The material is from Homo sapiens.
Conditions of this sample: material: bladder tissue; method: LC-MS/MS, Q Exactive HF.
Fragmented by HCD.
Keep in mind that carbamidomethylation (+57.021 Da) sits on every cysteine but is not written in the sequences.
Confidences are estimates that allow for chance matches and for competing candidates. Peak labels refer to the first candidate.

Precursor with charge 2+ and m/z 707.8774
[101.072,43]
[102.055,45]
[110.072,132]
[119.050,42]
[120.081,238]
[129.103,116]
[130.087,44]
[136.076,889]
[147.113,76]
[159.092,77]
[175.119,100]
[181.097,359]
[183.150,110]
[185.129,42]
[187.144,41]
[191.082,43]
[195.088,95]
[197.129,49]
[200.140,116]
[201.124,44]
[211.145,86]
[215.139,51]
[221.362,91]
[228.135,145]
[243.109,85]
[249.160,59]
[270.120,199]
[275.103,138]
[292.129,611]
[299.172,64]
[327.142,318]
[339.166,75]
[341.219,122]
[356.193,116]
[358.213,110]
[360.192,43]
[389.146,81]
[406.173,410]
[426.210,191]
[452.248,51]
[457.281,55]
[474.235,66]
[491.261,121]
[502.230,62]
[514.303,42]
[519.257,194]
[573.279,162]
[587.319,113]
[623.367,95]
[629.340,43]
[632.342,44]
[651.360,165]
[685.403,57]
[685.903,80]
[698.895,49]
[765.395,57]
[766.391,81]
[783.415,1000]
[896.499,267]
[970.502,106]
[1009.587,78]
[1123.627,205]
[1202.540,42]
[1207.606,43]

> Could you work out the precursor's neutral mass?
That works out to 1413.740 Da: (m/z − 1.00728) × 2.

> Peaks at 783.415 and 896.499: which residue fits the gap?
Observed difference: 113.084. Matching residue: leucine or isoleucine (L/I). Residue mass: 113.084.

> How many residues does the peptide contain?
Length: 12 residues.

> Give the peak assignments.
y2 +HN (270.120); y3 +G (327.142); y4 +V (426.210); y5 +F (573.279); y7 +PL (783.415); y8 +L (896.499); y9 +L (1009.587); y10 +N (1123.627); b2 +YQ (292.129); b3 +N (406.173); b4 +L (519.257); b5 +L (632.342); y7-NH3 (766.391); b2-NH3 (275.103); b3-NH3 (389.146); b4-NH3 (502.230); a4 (491.261); int(LP-CO) (183.150); int(GH) (195.088); int(NL-CO) (200.140); int(LP) (211.145); int(NL) (228.135); int(QN) (243.109); int(NLL) (341.219); int(QNL) (356.193); int(PLF) (358.213); int(PLFV) (457.281); int(PLFVG) (514.303); int(PLFVGH) (651.360); imm Q (101.072); imm H (110.072); imm F (120.081); imm Y (136.076)

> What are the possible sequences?
YQNLLPLFVGHN
Probability correct: 99%

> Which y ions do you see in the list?
y2, y3, y4, y5, y7, y8, y9 and y10.

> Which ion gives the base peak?
m/z: 783.415 | Ion: y7 | Description: the last 7 residues (PLFVGHN), charge 1+

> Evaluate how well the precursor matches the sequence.
The m/z should be 707.8775 in theory, so the error is -0.2 ppm.